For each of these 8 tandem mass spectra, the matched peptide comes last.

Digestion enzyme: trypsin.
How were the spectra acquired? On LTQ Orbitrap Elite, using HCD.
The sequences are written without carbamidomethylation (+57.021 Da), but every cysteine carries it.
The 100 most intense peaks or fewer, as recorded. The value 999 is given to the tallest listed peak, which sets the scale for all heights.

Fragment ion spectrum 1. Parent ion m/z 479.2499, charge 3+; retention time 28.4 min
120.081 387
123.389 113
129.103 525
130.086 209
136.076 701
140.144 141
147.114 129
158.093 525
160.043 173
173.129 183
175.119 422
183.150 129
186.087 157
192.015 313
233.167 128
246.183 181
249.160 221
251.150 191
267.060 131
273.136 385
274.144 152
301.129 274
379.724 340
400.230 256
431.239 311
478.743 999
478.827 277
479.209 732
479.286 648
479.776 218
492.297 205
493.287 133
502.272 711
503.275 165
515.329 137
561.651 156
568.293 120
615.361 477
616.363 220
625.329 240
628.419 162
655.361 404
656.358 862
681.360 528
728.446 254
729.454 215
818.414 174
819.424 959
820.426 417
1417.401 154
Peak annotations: y1 = 175.119, y4 = 431.239, y5 = 502.272, y6 = 615.361, y7 = 728.446, y11^2+ = 625.329, b2 = 186.087, a2 = 158.093, immonium Y = 136.076, y5 M+1 = 503.275, y6 M+1 = 616.363, y7 M+1 = 729.454
Assignment: NADYDKLLAQAGR selected as M+1
Confidence in the match: very strong, 99%
Modifications: none; Elemental formula: C61H99N19O21; Bonds covered: 6 of 12

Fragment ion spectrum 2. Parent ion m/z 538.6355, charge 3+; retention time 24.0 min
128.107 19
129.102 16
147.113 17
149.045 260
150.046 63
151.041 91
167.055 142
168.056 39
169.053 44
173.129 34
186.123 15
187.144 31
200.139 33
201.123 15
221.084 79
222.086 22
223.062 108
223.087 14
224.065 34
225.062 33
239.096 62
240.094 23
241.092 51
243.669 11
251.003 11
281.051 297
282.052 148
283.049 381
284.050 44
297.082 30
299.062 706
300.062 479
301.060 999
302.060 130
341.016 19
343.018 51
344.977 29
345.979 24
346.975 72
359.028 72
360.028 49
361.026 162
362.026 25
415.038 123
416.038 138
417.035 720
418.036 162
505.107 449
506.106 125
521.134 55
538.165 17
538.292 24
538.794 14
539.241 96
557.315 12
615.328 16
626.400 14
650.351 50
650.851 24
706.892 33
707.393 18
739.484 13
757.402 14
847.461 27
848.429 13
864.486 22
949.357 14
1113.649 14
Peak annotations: y1 = 147.113, y5 = 626.400, y6 = 739.484, y10^2+ = 557.315, y12^2+ = 650.351, y13^2+ = 706.892, b2 = 201.123, y1-18 = 129.102, a2 = 173.129, y12^2+ M+1 = 650.851, y13^2+ M+1 = 707.393
Assignment: VTIADSDTALTLHKK selected as M+1
Confidence in the match: strong, 90%
Modifications: none; Elemental formula: C70H121N19O24; Bonds covered: 6 of 14

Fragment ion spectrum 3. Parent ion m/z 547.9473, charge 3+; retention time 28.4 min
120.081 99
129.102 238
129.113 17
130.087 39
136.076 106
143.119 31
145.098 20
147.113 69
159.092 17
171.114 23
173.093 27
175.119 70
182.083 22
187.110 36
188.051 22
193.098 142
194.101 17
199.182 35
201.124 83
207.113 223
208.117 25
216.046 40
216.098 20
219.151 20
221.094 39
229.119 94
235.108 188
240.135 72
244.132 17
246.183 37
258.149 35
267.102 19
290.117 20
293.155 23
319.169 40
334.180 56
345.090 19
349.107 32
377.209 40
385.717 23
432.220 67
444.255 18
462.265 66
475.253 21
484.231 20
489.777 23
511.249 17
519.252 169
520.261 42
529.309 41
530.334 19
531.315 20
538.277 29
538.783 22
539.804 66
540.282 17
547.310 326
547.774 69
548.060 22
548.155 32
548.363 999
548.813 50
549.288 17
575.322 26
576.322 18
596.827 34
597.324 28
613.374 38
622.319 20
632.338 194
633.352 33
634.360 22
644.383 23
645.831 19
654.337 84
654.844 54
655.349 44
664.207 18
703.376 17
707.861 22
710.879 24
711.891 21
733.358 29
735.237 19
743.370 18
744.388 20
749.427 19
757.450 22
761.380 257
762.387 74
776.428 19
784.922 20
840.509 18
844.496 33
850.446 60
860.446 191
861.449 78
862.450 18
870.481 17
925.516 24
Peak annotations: y1 = 147.113, y2 = 246.183, y5 = 575.322, y6 = 703.376, y7 = 850.446, y8^2+ = 489.777, y10^2+ = 596.827, y11^2+ = 654.337, y12^2+ = 710.879, b2 = 221.094, b3 = 334.180, y1-18 = 129.102, y1-17 = 130.087, y4-17 = 444.255, y9-18^2+ = 538.277, y11-17^2+ = 645.831, a2 = 193.098, immonium F = 120.081, immonium Y = 136.076, a2 M+1 = 194.101, y9-18^2+ M+1 = 538.783, y5 M+1 = 576.322, y10^2+ M+1 = 597.324, y11^2+ M+1 = 654.844, y11^2+ M+2 = 655.349
Assignment: GYIDVDKFQNTNVK selected as M+1
Confidence in the match: very strong, 99%
Modifications: none; Elemental formula: C73H113N19O24; Bonds covered: 9 of 13

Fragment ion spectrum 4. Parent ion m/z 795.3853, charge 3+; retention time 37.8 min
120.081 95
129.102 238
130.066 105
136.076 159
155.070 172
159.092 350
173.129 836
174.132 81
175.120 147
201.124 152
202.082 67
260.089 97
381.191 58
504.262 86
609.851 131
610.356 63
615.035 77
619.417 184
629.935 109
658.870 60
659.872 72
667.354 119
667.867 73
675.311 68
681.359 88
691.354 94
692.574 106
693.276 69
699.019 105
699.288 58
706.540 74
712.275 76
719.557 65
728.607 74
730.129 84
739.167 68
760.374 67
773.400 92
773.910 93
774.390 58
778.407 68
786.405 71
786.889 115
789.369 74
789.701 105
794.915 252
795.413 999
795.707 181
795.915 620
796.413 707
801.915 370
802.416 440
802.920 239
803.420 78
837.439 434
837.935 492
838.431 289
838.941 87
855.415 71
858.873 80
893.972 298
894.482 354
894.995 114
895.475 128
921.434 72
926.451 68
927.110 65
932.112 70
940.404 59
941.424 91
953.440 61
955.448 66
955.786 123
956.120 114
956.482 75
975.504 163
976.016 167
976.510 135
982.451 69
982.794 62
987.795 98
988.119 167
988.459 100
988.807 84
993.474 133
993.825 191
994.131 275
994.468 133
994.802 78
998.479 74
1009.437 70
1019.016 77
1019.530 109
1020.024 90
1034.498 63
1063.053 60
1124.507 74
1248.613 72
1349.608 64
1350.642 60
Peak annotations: y1 = 175.120, y10^2+ = 609.851, y11^2+ = 667.354, y13^2+ = 773.400, y14^2+ = 801.915, y15^2+ = 837.439, y16^2+ = 893.972, y17^2+ = 975.504, y18^2+ = 1019.016, b3 = 260.089, parent-17^3+ = 789.369, immonium Y = 136.076, y10^2+ M+1 = 610.356, parent-17^3+ M+1 = 789.701, y14^2+ M+1 = 802.416, y14^2+ M+2 = 802.920, y14^2+ M+3 = 803.420, y15^2+ M+1 = 837.935, y15^2+ M+2 = 838.431, y16^2+ M+1 = 894.482
Assignment: SGDSSYLAGPDDIYVSPSQIRR selected as M+1
Confidence in the match: strong, 90%
Modifications: none; Elemental formula: C102H159N29O37; Bonds covered: 10 of 21

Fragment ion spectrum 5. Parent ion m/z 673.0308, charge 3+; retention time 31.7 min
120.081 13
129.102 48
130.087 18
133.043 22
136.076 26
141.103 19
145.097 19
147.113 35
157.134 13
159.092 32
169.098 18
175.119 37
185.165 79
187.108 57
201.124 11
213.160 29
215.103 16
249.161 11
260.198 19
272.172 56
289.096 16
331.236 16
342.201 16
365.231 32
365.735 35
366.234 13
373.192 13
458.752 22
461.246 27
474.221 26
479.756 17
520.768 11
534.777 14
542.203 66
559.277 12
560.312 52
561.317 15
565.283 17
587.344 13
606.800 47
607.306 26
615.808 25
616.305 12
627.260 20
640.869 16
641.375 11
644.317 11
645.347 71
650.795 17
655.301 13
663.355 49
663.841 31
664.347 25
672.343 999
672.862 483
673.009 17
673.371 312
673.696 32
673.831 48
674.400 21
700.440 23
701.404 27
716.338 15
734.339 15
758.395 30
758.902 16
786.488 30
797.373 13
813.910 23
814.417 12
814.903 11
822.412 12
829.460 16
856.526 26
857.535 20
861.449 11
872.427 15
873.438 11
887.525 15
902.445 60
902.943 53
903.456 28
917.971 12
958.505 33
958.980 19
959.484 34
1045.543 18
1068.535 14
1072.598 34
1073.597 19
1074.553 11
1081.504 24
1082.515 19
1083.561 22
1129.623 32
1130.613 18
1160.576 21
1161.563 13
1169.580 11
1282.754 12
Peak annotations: y1 = 175.119, y4 = 461.246, y5 = 560.312, y7 = 786.488, y8 = 887.525, y10 = 1072.598, y12 = 1282.754, y15^2+ = 829.460, b6 = 734.339, b10^2+ = 565.283, b11^2+ = 615.808, y13-18^2+ = 701.404, b6-18 = 716.338, b11-18^2+ = 606.800, b12-18^2+ = 663.355, b12-17^2+ = 663.841, a2 = 145.097, immonium W = 159.092, y5 M+1 = 561.317, b11-18^2+ M+1 = 607.306, b11^2+ M+1 = 616.305, b12-17^2+ M+1 = 664.347, y10 M+1 = 1073.597
Assignment: TAWHTHPLGQTLIVTQGR selected as M+1
Confidence in the match: very strong, 99%
Modifications: none; Elemental formula: C90H142N28O25; Bonds covered: 8 of 17

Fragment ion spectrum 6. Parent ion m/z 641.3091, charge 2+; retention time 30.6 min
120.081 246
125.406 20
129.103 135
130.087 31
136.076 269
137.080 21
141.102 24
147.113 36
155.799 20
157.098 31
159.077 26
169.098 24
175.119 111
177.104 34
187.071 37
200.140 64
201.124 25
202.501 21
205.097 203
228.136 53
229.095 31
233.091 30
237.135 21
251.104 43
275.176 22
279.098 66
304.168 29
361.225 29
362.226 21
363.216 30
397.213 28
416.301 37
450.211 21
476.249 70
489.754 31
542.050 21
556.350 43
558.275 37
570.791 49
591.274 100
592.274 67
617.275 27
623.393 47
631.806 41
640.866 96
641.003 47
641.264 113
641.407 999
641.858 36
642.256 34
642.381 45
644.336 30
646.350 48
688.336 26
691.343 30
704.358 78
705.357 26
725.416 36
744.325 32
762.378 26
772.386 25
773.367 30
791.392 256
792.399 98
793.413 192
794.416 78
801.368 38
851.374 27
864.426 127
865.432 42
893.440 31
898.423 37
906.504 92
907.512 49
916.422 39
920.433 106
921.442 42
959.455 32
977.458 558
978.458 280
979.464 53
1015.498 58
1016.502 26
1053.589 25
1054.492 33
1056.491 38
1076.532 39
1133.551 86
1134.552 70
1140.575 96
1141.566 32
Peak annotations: y1 = 175.119, y3 = 361.225, y4 = 476.249, y5 = 591.274, y6 = 704.358, y7 = 791.392, y8 = 920.433, y9 = 977.458, y10 = 1076.532, y11 = 1133.551, b2 = 205.097, b3 = 304.168, y7-18 = 773.367, y9-18 = 959.455, y11-18^2+ = 558.275, a2 = 177.104, parent-18^2+ = 631.806, internal GV-28 = 129.103, internal GV = 157.098, internal GE-28 = 159.077, internal GE = 187.071, internal SL = 201.124, immonium F = 120.081, y5 M+1 = 592.274, y6 M+1 = 705.357, y7 M+1 = 792.399, y8 M+1 = 921.442, y9 M+1 = 978.458, y9 M+2 = 979.464, y11 M+1 = 1134.552
Assignment: FGVGESLDDSVR selected as M+1
Confidence in the match: very strong, 99%
Modifications: none; Elemental formula: C54H85N15O21; Bonds covered: 10 of 11

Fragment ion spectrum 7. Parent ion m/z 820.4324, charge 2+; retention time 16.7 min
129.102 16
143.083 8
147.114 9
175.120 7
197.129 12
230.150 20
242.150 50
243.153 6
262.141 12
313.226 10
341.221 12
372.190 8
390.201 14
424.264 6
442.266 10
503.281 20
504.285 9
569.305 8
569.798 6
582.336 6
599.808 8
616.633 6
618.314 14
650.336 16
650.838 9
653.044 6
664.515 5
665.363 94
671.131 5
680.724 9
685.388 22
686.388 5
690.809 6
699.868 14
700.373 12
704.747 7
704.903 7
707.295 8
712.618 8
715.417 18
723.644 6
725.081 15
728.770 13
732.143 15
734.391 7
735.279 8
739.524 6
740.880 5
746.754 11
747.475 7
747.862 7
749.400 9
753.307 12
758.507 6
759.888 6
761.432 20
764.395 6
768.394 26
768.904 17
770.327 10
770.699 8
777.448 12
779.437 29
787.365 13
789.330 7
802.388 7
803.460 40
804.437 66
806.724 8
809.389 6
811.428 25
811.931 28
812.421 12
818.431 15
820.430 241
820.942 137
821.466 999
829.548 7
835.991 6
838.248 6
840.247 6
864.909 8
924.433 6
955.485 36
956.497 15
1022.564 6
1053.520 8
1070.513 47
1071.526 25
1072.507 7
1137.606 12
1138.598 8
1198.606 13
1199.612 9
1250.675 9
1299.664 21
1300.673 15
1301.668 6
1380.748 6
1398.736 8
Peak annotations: y1 = 147.114, y2 = 262.141, y3 = 390.201, y4 = 503.281, y5 = 618.314, y7 = 818.431, y8 = 955.485, y9 = 1070.513, y10 = 1198.606, y10^2+ = 599.808, y11 = 1299.664, y11^2+ = 650.336, y12 = 1398.736, y12^2+ = 699.868, y13^2+ = 749.400, b2 = 143.083, b3 = 242.150, b4 = 341.221, b5 = 442.266, b7 = 685.388, b10 = 1022.564, b11 = 1137.606, b11^2+ = 569.305, b12 = 1250.675, y1-18 = 129.102, y3-18 = 372.190, y13-17^2+ = 740.880, b5-18 = 424.264, b8-18 = 804.437, a4 = 313.226, parent-18^2+ = 811.428, parent-17^2+ = 811.931, internal TK = 230.150, b3 M+1 = 243.153, y4 M+1 = 504.285, y11^2+ M+1 = 650.838, b7 M+1 = 686.388, y12^2+ M+1 = 700.373, y8 M+1 = 956.497, y9 M+1 = 1071.526, y10 M+1 = 1199.612, y11 M+1 = 1300.673, y11 M+2 = 1301.668
Assignment: AAVVTKN[+0.9840]HTVDIQDK
Confidence in the match: very strong, 99%
Modifications: deamidation on N7; Elemental formula: C70H118N20O25; Bonds covered: 12 of 14

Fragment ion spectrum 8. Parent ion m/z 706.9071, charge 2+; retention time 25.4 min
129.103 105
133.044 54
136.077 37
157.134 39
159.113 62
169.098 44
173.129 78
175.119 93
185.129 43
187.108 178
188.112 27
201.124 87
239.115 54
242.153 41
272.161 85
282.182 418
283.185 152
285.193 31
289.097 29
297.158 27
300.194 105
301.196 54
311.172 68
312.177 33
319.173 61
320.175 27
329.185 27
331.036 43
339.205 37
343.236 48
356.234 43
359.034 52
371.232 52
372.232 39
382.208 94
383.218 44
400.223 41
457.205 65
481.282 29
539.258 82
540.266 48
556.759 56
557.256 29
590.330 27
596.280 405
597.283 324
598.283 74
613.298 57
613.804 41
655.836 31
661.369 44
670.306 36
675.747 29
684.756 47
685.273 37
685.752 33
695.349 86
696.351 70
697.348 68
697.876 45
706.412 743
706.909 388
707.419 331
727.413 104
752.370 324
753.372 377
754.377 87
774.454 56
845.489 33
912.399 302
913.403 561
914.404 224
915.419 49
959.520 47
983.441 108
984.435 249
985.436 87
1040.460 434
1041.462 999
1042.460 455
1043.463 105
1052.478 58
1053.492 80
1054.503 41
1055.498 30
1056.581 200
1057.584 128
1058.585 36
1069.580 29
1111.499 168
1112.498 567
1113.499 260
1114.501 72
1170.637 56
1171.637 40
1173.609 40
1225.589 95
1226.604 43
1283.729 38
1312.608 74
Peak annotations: y1 = 175.119, y6 = 590.330, y7 = 661.369, y8 = 774.454, y9 = 845.489, y10 = 959.520, y11 = 1056.581, y12 = 1170.637, y13 = 1283.729, b3 = 356.234, b3-17 = 339.205, parent^2+ = 706.412, parent^2+ M+1 = 706.909, y11 M+1 = 1057.584, y11 M+2 = 1058.585, y12 M+1 = 1171.637
Assignment: KLNPNAIASATVGR selected as M+1
Confidence in the match: strong, 90%
Modifications: none; Elemental formula: C60H106N20O19; Bonds covered: 9 of 13